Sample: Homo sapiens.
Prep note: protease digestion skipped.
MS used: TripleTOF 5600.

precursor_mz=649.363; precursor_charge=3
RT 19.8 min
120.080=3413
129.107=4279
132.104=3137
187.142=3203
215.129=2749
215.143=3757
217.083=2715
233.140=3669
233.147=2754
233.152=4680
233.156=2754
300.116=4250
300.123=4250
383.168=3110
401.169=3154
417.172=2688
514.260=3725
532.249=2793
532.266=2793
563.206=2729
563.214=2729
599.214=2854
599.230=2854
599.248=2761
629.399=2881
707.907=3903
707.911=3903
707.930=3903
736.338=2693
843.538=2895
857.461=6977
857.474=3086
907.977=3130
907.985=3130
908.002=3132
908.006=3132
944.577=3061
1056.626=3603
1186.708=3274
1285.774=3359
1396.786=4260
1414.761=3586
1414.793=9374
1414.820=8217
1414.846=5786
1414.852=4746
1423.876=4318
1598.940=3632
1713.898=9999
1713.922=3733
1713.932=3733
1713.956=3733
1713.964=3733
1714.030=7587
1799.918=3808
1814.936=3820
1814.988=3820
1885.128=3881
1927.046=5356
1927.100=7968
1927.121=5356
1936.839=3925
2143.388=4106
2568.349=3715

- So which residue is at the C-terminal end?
  L/I, leucine or isoleucine.

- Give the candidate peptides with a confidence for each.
  * KTLTGKTITLEVEPSDTI	very high

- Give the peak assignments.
  1414.820 b13, 857.461 b16++, 233.152 y2, 1396.786 b13-H2O, 300.123 int(PSD), 707.911 b13++, 1814.988 b17, 1799.918 y17-H2O, 215.143 y2-H2O, 1713.922 b16, 514.260 y5-H2O, 1598.940 b15, 1285.774 b12, 1186.708 b11, 401.169 int(PSDT), 132.104 y1, 907.985 b17++, 944.577 b9, 843.538 b8, 629.399 b6, 532.266 y5